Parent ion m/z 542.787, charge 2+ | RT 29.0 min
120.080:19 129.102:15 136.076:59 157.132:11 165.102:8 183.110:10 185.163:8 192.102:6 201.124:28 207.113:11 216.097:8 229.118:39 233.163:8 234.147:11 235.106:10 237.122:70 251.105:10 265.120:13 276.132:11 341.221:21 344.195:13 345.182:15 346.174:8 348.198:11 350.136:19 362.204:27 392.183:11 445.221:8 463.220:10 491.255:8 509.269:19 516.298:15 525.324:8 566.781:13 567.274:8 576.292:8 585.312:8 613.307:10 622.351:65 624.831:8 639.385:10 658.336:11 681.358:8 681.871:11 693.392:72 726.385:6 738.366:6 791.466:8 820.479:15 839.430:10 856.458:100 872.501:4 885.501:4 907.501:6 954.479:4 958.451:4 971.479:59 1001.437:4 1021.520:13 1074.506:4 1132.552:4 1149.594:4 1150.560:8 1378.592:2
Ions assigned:
234.147	y2
362.204	y3
509.269	y4
622.351	y5
693.392	y6
856.458	y7
971.479	y8
229.118	b2
392.183	b3
463.220	b4
576.292	b5
129.102	y1-H2O
344.195	y3-H2O
345.182	y3-NH3
491.255	y4-H2O
839.430	y7-NH3
201.124	a2
207.113	internal-YA-CO
216.097	internal-QS
235.106	internal-YA
276.132	internal-FQ
350.136	internal-DYA
120.080	F immonium
136.076	Y immonium
Match: LDYALFQSK
Probability: 99%
Mods: none
Explained intensity: 62%
Bond coverage: 7 of 8
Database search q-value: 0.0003
Measured neutral mass: 1083.559 Da
Residues the ladder does not order: S8-K9

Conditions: Sample from Cicer arietinum. The proteins were cleaved with trypsin. These spectra were measured on TripleTOF 6600.